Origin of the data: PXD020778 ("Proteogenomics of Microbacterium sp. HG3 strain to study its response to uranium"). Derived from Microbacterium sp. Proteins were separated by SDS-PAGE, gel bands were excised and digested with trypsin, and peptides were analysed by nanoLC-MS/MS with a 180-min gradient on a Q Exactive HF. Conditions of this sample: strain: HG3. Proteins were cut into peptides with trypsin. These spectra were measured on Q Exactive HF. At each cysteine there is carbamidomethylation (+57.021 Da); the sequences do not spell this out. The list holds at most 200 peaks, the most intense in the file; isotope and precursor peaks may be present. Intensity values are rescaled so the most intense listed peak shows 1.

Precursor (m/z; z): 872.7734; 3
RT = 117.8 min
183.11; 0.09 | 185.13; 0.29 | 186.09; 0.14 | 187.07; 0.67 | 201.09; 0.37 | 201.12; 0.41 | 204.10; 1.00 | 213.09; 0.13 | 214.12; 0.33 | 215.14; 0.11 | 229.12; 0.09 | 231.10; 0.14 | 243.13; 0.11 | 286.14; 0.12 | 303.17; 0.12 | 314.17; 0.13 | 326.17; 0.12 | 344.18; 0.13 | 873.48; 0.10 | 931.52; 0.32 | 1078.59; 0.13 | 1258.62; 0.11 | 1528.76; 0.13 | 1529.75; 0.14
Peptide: ISSGSVEDIDRVQAALETELAEVNA [0.60]
Precursor neutral mass: 2615.298 Da
Ions assigned: b(2)-H2O at 183.11, internal AL at 185.13, y(2)-H2O at 186.09, y(2)-NH3 at 187.07, internal AE at 201.09, b(2) at 201.12, y(2) at 204.10, internal ET-H2O at 213.09, internal VN at 214.12, internal LE-CO at 215.14, internal VE at 229.12, internal ET at 231.10, internal LE at 243.13, y(3)-NH3 at 286.14, y(3) at 303.17, internal ALE at 314.17, internal LET-H2O at 326.17, internal LET at 344.18, b(12) at 1258.62, b(15) at 1528.76, b(15) iso1 at 1529.75